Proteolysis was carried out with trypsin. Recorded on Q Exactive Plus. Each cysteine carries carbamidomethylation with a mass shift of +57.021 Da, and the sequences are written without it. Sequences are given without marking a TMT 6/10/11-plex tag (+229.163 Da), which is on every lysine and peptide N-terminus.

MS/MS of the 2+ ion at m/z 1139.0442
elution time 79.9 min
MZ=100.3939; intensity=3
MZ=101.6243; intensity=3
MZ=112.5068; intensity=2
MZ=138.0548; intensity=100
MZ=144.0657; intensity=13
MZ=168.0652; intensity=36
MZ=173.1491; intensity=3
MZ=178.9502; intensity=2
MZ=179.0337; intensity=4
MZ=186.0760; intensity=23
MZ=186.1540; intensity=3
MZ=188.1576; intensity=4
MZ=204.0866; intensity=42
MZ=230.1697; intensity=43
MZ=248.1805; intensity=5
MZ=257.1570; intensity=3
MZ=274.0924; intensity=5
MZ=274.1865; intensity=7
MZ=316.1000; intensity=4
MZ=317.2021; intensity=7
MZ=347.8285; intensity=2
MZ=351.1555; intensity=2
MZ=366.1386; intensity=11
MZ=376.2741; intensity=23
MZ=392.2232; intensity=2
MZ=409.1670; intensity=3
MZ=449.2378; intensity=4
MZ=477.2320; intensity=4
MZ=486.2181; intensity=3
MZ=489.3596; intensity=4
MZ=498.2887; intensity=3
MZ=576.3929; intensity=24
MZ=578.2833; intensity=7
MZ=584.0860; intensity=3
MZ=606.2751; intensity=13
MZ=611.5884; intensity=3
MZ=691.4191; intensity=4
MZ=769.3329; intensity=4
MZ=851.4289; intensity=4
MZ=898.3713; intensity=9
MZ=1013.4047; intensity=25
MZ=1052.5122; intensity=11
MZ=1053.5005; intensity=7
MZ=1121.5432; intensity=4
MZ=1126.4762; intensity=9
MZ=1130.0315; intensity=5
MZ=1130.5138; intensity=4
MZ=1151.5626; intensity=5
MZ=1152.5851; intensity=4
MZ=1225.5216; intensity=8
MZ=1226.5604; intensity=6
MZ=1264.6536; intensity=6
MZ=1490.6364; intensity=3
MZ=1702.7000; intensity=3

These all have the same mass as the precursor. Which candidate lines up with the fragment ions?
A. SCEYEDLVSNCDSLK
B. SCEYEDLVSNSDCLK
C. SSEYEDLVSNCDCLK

Option A. b and y ions matched in the spectrum: 13 for A, 11 for B and 5 for C.

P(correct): 0.99
Assignments: {"230.1697": "tag ion", "317.2021": "b1", "376.2741": "y1", "449.2378": "a2", "477.2320": "b2", "489.3596": "y2", "576.3929": "y3", "578.2833": "a3", "606.2751": "b3", "691.4191": "y4", "769.3329": "b4", "898.3713": "b5", "1013.4047": "b6", "1052.5122": "y7", "1126.4762": "b7", "1130.0315": "p-H2O^2+", "1130.5138": "p-NH3^2+", "1264.6536": "y9"}